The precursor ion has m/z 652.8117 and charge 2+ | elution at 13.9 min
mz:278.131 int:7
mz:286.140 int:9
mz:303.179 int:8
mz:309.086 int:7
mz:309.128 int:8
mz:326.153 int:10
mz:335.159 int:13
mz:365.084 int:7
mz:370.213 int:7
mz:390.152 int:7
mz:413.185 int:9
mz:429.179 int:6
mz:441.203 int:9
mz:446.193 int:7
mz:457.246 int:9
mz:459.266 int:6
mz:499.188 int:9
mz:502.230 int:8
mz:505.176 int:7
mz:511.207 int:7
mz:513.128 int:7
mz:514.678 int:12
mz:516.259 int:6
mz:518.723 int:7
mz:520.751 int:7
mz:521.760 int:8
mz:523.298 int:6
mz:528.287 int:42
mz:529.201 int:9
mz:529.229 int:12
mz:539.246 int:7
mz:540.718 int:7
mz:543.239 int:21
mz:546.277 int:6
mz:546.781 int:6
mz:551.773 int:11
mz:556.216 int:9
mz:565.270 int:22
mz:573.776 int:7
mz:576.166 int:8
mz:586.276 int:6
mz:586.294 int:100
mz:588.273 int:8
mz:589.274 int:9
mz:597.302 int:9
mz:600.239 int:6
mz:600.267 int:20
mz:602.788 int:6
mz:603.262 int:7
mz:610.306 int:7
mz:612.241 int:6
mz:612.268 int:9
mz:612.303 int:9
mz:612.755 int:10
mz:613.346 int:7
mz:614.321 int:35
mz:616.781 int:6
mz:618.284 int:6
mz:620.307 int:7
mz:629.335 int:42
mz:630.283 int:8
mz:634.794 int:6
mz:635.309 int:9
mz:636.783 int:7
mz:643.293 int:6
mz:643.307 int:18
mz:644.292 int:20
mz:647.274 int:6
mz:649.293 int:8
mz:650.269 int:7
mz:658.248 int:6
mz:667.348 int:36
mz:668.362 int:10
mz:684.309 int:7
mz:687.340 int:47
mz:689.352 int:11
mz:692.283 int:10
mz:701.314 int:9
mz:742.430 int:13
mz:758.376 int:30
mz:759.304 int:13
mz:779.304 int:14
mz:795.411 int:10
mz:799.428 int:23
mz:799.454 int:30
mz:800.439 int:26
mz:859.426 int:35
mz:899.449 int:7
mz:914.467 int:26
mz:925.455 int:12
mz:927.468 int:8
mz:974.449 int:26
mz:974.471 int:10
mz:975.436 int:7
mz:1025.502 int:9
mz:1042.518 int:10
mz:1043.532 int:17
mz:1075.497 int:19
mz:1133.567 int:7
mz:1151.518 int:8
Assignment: ASATDTATPGAADR
Reliability: confident, 99%
Elemental formula: C51H85N17O23
Intensity explained: 28%
Backbone bonds with an ion: 7 of 13
Protein: Isoform 3 of CaM kinase-like vesicle-associated protein (CAMKV, Q8NCB2-3)
Position in protein: 340-353
Species: Homo sapiens
Specificity: one end was not made by the enzyme
Order taken from the database: A1-S2, P9-R14
Assignments: 586.29 (y6), 687.34 (y7), 758.38 (y8), 859.43 (y9), 974.45 (y10), 1075.50 (y11), 573.78 (y12 2+), 446.19 (b5), 618.28 (b7), 565.27 (y12-NH3 2+), 529.23 (b6-H2O), 600.27 (b7-H2O), 701.31 (b8-H2O), 644.29 (precursor-NH3 2+)

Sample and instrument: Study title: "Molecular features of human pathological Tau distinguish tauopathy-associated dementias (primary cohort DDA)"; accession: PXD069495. Species sampled: Homo sapiens. Conditions of this sample: material: cerebral cortex; clinical group: chronic traumatic encephalopathy; extract: sarkosyl-insoluble fraction. Protease: trypsin. Acquisition instrument: timsTOF Pro.